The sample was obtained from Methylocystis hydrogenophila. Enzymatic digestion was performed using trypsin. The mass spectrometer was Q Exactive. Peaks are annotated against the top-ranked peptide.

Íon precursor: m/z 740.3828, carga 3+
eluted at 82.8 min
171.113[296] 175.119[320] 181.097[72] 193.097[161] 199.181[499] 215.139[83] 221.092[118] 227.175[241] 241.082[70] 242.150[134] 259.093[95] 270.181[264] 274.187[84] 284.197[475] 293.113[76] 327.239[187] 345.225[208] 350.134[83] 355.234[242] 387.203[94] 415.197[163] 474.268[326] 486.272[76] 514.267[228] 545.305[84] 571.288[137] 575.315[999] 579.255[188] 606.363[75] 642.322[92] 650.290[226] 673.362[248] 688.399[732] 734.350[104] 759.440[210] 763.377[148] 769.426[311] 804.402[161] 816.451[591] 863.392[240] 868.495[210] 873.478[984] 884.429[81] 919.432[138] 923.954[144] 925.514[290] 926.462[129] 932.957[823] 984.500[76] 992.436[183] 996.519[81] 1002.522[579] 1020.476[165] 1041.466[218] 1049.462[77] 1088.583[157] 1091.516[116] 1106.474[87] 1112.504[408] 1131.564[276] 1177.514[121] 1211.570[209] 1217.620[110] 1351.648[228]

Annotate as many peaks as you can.
mz,ion
171.113,int(IG)
175.119,y1
193.097,int(GY-CO)
199.181,a2
215.139,int(LT)
221.092,int(GY)
227.175,b2
241.082,int(EE-H2O)
242.150,int(IGA)
259.093,int(EE)
274.187,y2
284.197,b3
293.113,int(YE)
327.239,a4
345.225,y3
350.134,int(GYE)
355.234,b4
415.197,int(PPGY)
474.268,y4
514.267,int(PPGYV)
571.288,int(PPGYVG)
575.315,y5
606.363,b7
688.399,y6
759.440,y7
769.426,b8
816.451,y8
868.495,b9
873.478,y9
884.429,y17(2+)
923.954,y18-H2O(2+)
925.514,b10
932.957,y18(2+)
1002.522,y10
1088.583,b11
1131.564,y11
1217.620,b12
1351.648,y13

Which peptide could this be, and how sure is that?
LIGAPPGYVGYEEGGALTEAVR (confidence 99%)
Further peaks fit a co-eluting peptide: IPSAVGYQPTLATDMGALQER (3+), giving y4 545.305, y6 673.362, y7 804.402, y8 919.432, y9 1020.476, y10 1091.516